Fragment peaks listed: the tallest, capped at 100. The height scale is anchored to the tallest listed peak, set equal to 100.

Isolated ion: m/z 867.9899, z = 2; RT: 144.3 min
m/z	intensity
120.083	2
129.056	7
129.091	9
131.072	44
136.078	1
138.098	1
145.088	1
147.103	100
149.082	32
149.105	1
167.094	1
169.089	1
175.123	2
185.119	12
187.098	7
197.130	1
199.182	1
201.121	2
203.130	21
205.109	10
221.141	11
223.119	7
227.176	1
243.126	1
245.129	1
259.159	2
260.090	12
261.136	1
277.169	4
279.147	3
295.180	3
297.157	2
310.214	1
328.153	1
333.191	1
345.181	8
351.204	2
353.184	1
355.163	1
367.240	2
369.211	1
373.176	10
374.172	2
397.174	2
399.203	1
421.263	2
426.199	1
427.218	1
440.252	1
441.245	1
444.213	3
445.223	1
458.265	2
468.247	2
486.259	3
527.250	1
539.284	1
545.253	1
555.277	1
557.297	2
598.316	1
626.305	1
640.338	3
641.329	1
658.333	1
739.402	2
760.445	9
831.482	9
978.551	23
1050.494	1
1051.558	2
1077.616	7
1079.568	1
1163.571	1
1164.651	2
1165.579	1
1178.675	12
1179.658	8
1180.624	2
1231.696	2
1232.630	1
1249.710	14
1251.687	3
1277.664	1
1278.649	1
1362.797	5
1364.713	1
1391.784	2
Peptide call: SGDIIATVFAPLEVFR
Match confidence: secure, 99%
Theoretical neutral mass: 1733.9352 Da; Precursor error: +17.3 ppm; Explained intensity: 28%; Observed mass: 1733.965 Da
Explained peaks: 978.551 (y8), 1249.710 (y11), 260.090 (b3), 1178.675 (y10), 373.176 (b4), 760.445 (y6), 831.482 (y7), 345.181 (a4), 1077.616 (y9), 1362.797 (y12), 486.259 (b5), 640.338 (b7-18), 739.402 (b8-18), 557.297 (b6), 458.265 (a5), 120.083 (immonium F), 175.123 (y1), 1231.696 (y11-18), 421.263 (y3), 468.247 (b5-18), 355.163 (b4-18), 539.284 (b6-18)

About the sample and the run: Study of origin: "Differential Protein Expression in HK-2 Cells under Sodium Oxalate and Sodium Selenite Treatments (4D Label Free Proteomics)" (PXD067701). Organism(s): Homo sapiens. Experimental condition: strain: HK-2; material: cells. Protease for the digest: trypsin. Spectra from Q Exactive, fragmentation method HCD.